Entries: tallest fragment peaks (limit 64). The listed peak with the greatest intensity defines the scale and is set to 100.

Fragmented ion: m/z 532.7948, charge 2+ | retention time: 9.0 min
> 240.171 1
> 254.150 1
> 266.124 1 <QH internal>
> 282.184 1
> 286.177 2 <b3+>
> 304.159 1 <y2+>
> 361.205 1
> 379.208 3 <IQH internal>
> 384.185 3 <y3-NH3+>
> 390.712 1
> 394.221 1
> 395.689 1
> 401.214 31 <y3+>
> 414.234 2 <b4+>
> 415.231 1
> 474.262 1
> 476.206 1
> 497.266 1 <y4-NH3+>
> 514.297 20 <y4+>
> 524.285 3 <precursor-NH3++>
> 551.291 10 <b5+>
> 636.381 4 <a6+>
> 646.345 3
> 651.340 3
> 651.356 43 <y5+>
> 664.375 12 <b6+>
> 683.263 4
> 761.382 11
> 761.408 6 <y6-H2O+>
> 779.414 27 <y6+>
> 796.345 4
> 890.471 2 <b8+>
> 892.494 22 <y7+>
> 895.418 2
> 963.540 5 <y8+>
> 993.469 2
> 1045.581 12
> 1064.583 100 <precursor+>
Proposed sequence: TAIQHIPER, probability 99%
PTMs: none | Molecular formula: C46H77N15O14 | Monoisotopic mass: 1063.5774 Da | Error: -2.2 ppm | Matched intensity: 85% | Bond coverage: 8 of 8 | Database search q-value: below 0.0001 | Taxon: Akkermansia muciniphila | Stretches of unproven order: none

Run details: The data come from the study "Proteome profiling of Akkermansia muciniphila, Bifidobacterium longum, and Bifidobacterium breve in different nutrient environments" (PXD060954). The sample under study is from Akkermansia muciniphila ATCC BAA-835. The enzyme used for digestion was trypsin. Instrument = timsTOF Pro.